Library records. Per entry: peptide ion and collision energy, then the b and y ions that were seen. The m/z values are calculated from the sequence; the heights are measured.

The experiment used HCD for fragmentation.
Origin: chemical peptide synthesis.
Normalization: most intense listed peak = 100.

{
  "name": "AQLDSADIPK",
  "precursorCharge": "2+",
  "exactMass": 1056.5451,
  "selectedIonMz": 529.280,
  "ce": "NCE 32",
  "ms2": [[147.113, 5, "y1"], [200.103, 100, "b2"], [244.166, 78, "y2"], [313.187, 7, "b3"], [357.250, 12, "y3"], [428.214, 1, "b4"], [472.277, 5, "y4"], [543.314, 5, "y5"], [630.346, 20, "y6"], [701.310, 1, "b7"], [745.373, 38, "y7"], [858.457, 72, "y8"]]
}

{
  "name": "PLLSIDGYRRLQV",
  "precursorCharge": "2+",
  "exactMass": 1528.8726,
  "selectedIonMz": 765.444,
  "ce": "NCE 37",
  "ms2": [[118.086, 6, "y1"], [211.144, 100, "b2"], [324.228, 18, "b3"], [411.260, 20, "b4"], [446.262, 97, "y7++"], [503.775, 4, "y8++"], [515.330, 7, "y4"], [586.333, 12, "b10++"], [603.833, 4, "y10++"], [639.371, 21, "b6"], [660.375, 9, "y11++"], [706.904, 15, "b12++"], [716.917, 47, "y12++"], [891.516, 28, "y7"]]
}

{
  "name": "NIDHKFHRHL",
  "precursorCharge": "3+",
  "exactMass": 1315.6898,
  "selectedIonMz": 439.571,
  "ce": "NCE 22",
  "ms2": [[228.134, 9, "b2"], [269.161, 2, "y2"], [281.664, 2, "y4++"], [343.161, 2, "b3"], [355.198, 2, "y5++"], [419.246, 2, "y6++"], [425.262, 2, "y3"], [487.775, 21, "y7++"], [545.289, 100, "y8++"], [562.321, 3, "y4"], [593.305, 5, "b9++"], [601.831, 10, "y9++"], [709.389, 2, "y5"], [837.484, 2, "y6"]]
}

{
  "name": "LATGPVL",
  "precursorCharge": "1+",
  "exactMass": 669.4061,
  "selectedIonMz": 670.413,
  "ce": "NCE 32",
  "ms2": [[185.128, 12, "b2"], [231.170, 8, "y2"], [286.176, 4, "b3"], [328.223, 100, "y3"], [343.198, 6, "b4"], [385.245, 43, "y4"], [486.292, 38, "y5"], [539.319, 17, "b6"], [557.329, 6, "y6"]]
}

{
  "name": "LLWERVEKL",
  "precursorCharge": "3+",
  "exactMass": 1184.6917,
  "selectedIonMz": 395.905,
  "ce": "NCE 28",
  "ms2": [[132.102, 8, "y1"], [227.175, 9, "b2"], [260.197, 10, "y2"], [322.708, 1, "y5++"], [387.229, 7, "y6++"], [480.269, 100, "y7++"], [527.806, 5, "b8++"], [536.811, 43, "y8++"], [644.409, 5, "y5"], [773.452, 15, "y6"], [959.531, 8, "y7"]]
}